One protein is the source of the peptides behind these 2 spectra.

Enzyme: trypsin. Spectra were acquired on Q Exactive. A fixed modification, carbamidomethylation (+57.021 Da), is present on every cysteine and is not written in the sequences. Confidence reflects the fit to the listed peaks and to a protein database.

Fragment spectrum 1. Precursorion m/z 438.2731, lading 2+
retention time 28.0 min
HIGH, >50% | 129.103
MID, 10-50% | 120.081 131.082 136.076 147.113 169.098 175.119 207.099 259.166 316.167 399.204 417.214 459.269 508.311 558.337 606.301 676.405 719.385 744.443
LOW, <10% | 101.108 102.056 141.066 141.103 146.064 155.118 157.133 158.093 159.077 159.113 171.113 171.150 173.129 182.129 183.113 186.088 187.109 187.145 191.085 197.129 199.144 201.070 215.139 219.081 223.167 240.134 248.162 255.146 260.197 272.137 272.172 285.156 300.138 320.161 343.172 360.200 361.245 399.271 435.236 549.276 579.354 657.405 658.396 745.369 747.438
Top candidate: KAPAFTLK
Posterior probability: 99%
Fragment ions:
- 101.108: a(1)
- 120.081: immonium F
- 129.103: y(1)-H2O
- 147.113: y(1)
- 182.129: b(2)-H2O
- 183.113: b(2)-NH3
- 240.134: int. APA
- 260.197: y(2)
- 316.167: int. PAF
- 320.161: int. AFT
- 361.245: y(3)
- 508.311: y(4)
- 579.354: y(5)
- 658.396: y(6)-H2O
- 676.405: y(6)
- 747.438: y(7)
Probably mixed in: MSVVVANR [z=2] - y(1) 175.119, b(2) 219.081, y(3) 360.200, b(4) 417.214, y(4) 459.269, y(5) 558.337, y(6) 657.405

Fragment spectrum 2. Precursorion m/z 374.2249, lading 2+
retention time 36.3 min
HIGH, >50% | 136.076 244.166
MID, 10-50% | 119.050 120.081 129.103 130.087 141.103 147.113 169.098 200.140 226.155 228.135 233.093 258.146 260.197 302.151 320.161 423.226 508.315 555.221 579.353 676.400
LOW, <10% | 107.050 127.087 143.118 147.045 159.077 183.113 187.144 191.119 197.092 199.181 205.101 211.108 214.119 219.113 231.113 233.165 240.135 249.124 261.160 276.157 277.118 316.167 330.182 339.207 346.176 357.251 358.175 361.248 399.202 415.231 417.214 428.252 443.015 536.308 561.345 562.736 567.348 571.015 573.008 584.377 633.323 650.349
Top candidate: APAFTLK
Posterior probability: 99%
Fragment ions:
- 120.081: immonium F
- 129.103: y(1)-H2O
- 130.087: y(1)-NH3
- 141.103: a(2)
- 147.113: y(1)
- 169.098: b(2)
- 240.135: b(3)
- 260.197: y(2)
- 302.151: int. AFT-H2O
- 316.167: int. PAF
- 320.161: int. AFT
- 361.248: y(3)
- 417.214: int. PAFT
- 508.315: y(4)
- 561.345: y(5)-H2O
- 579.353: y(5)
- 676.400: y(6)

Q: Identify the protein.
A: thioredoxin-dependent peroxiredoxin (ygaF, A0A0B7H0Z3, Treponema phagedenis).

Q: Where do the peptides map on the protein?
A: KAPAFTLK (7-14), APAFTLK (8-14).

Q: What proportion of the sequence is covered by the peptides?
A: Residues covered: 8; residues in the protein: 150; coverage: 5%.